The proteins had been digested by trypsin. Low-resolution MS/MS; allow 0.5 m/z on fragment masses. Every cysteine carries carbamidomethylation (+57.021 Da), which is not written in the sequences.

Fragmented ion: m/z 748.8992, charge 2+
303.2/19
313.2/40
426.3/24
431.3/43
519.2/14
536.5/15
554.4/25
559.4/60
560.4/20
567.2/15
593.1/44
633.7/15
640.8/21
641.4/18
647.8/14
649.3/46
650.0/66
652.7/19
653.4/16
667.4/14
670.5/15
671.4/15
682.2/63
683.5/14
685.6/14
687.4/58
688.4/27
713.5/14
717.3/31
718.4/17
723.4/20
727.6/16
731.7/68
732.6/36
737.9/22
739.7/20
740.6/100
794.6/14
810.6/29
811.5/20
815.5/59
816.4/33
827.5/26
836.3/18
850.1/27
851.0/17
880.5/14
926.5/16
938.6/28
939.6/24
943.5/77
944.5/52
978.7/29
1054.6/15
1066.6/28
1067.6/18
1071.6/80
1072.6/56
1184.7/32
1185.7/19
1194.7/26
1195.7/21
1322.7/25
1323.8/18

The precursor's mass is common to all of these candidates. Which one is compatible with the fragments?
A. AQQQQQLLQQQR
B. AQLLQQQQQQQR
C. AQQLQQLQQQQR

B, that is, AQLLQQQQQQQR. Matched ions (b and y): 9 for A, 21 for B and 11 for C.

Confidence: 99%
Interpreted peaks: [(303.2, "y2"), (431.3, "y3"), (559.4, "y4"), (687.4, "y5"), (815.5, "y6"), (943.5, "y7"), (1071.6, "y8"), (1184.7, "y9"), (593.1, "y9²⁺"), (649.3, "y10²⁺"), (713.5, "y11²⁺"), (313.2, "b3"), (426.3, "b4"), (554.4, "b5"), (810.6, "b7"), (938.6, "b8"), (1066.6, "b9"), (1194.7, "b10"), (1322.7, "b11"), (926.5, "y7-NH3"), (536.5, "y8²⁺ or b5-H2O"), (560.4, "y4 isotope"), (688.4, "y5 isotope"), (816.4, "y6 isotope"), (944.5, "y7 isotope"), (1067.6, "b9 isotope"), (1072.6, "y8 isotope"), (1185.7, "y9 isotope"), (1195.7, "b10 isotope"), (1323.8, "b11 isotope")]